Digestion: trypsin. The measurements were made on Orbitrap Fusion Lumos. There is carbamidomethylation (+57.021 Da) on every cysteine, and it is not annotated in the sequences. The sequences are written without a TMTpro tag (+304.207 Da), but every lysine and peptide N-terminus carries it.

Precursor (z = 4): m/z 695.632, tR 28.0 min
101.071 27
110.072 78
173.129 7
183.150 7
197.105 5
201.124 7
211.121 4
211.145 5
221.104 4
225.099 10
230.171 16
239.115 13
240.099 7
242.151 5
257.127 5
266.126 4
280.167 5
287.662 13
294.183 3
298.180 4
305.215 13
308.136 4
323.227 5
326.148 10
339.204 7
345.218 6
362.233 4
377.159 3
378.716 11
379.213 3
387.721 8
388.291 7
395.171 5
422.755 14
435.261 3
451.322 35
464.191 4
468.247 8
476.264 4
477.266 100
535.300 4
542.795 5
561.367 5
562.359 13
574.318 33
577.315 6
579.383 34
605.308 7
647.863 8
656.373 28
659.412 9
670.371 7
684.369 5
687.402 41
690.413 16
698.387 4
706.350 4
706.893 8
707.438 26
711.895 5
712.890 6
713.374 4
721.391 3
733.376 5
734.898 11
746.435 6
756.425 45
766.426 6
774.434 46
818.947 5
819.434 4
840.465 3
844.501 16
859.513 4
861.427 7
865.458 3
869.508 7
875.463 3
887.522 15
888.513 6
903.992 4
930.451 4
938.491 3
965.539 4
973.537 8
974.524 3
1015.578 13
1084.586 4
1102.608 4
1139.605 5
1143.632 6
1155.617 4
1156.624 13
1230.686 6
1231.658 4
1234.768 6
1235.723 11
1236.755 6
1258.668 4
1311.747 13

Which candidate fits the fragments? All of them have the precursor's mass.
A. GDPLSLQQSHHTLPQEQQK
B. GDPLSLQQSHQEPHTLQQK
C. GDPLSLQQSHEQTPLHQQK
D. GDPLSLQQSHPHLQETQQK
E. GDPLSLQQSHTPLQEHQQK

GDPLSLQQSHTPLQEHQQK, labeled E. In terms of matched b and y ions, the counts are 16 for A, 17 for B, 18 for C, 16 for D and 23 for E.

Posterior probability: 99%
Ions assigned: y1 (451.322) | y2 (579.383) | y3 (707.438) | y4 (844.501) | y4^2 (422.755) | y5 (973.537) | y8 (1311.747) | y8^2 (656.373) | y9^2 (706.893) | y11^2 (818.947) | y15^3 (698.387) | b1 (362.233) | b2 (477.266) | b3 (574.318) | b4 (687.402) | b5 (774.434) | b6 (887.522) | b7 (1015.578) | b8 (1143.632) | b9 (1230.686) | b10^2 (684.369) | b11^2 (734.898) | b14^2 (903.992) | y2-H2O (561.367) | y2-NH3 (562.359) | y3-NH3 (690.413) | y6-NH3 (1084.586) | y6-NH3^2 (542.795) | y8-NH3^2 (647.863) | y10-H2O^2 (766.426) | y13-NH3^2 (938.491) | b5-H2O (756.425) | b6-H2O (869.508) | a4 (659.412) | LS-CO internal (173.129) | PL-CO internal (183.150) | SH-CO internal (197.105) | LS internal (201.124) | HT-CO internal (211.121) | PL internal (211.145) | HT-H2O internal (221.104) | SH internal (225.099) | HT internal (239.115) | LQ internal (242.151) | QQ internal (257.127) | HQ internal (266.126) | PLS-H2O internal (280.167) | PLS internal (298.180) | SHT-H2O internal (308.136) | SHT internal (326.148) | PLQ internal (339.204) | QEH-H2O internal (377.159) | QEH internal (395.171) | PLQE internal (468.247) | PLQEH internal (605.308) | immonium Q (101.071) | immonium H (110.072) | intact tag (305.215)